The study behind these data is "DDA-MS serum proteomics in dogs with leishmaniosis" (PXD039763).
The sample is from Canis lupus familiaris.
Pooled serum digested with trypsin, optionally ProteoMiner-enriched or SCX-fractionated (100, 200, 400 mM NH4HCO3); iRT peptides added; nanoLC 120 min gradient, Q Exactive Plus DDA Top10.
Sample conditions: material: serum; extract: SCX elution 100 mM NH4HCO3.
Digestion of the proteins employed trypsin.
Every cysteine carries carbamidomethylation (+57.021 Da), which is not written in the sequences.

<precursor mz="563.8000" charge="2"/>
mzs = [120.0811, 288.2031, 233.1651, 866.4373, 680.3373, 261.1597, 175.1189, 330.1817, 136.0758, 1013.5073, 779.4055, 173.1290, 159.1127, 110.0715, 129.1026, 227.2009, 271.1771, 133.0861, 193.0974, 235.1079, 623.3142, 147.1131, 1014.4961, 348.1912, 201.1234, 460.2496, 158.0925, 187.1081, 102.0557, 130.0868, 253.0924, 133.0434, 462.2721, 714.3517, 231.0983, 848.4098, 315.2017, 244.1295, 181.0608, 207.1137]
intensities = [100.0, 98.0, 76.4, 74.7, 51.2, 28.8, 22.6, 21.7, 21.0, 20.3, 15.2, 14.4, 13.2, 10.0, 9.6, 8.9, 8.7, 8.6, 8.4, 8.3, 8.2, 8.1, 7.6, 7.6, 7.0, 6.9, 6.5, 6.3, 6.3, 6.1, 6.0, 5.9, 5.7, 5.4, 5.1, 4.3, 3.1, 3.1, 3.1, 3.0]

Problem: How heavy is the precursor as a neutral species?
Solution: 1125.585 Da, i.e. (m/z − 1.00728) × 2.

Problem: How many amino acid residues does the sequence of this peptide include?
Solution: Its length is 9 residues.

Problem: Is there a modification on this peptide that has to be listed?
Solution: Yes, as follows: oxidation on M5.

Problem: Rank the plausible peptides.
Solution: IFSKM(+15.99)DKNK
Posterior probability: 99%

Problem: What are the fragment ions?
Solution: Imm-F at 120.0811, y1-H2O at 129.1026, y1-NH3 at 130.0868, y1 at 147.1131, int(FS-CO) at 207.1137, a2 at 233.1651, int(FS) at 235.1079, y2-NH3 at 244.1295, b2 at 261.1597, b3-H2O at 330.1817, b3 at 348.1912, b5 at 623.3142, y6 at 779.4055, b7 at 866.4373, y8 at 1013.5073

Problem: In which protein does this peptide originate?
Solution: Visinin-like protein 1 (VSNL1, A0A8C0N8C0), residues 154 to 162.

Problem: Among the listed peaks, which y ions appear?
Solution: y1, y6 and y8.

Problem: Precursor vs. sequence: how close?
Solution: Theoretical m/z = 563.7999, thus error = +0.2 ppm.

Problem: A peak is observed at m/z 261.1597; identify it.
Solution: That's b2 at m/z 261.1597, in other words the first 2 residues (IF), charge 1+.